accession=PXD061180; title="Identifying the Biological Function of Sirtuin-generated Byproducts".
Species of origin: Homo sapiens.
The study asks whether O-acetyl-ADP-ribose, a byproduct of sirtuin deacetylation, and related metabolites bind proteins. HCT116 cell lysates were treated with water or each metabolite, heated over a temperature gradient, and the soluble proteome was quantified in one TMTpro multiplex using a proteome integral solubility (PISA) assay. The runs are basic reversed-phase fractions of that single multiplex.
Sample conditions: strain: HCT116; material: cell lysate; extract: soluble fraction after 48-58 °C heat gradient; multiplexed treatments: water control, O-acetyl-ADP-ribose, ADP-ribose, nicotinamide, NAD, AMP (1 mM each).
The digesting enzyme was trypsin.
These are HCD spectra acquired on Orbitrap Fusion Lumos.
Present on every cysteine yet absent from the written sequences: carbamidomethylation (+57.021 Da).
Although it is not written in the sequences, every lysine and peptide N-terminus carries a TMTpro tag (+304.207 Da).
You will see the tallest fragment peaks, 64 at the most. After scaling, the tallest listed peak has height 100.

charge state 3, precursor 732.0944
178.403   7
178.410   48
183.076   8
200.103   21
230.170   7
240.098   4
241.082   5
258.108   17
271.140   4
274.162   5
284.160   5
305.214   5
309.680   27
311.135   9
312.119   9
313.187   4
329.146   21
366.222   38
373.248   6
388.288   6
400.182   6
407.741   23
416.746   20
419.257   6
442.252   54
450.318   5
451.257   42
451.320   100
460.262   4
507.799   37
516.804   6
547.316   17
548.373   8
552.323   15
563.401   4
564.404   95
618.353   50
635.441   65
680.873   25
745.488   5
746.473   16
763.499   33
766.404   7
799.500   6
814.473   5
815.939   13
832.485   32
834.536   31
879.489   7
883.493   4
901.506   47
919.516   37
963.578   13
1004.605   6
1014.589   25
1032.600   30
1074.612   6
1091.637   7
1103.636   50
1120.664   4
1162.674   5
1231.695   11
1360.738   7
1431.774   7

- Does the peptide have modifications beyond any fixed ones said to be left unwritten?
  Nope.

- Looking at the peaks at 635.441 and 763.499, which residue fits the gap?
  Measured gap 128.058 versus residue mass 128.059: a match to glutamine (Q).

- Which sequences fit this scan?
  {"NQALTSLAQEAQALK": "99%"}

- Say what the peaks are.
  451.320	y1
564.404	y2
635.441	y3
618.353	b3
1103.636	b8
901.506	b6-H2O
919.516	b6
763.499	y4
832.485	b5
834.536	y5
1032.600	b7
1014.589	b7-H2O
200.103	int QA
329.146	int AQE
547.316	b2
258.108	int QE
746.473	y4-NH3
963.578	y6
1231.695	b9
311.135	int AQE-H2O
1091.637	y7
1360.738	b10
1431.774	b11
1004.605	a7
419.257	b1
400.182	int AQEA
1074.612	y7-NH3
814.473	b5-H2O
1162.674	y8
305.214	tag ion
745.488	y4-H2O
313.187	int QAL
271.140	int AQA
240.098	int QE-H2O

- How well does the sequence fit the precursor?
  We calculate m/z 732.0944, so the error is 0.0 ppm.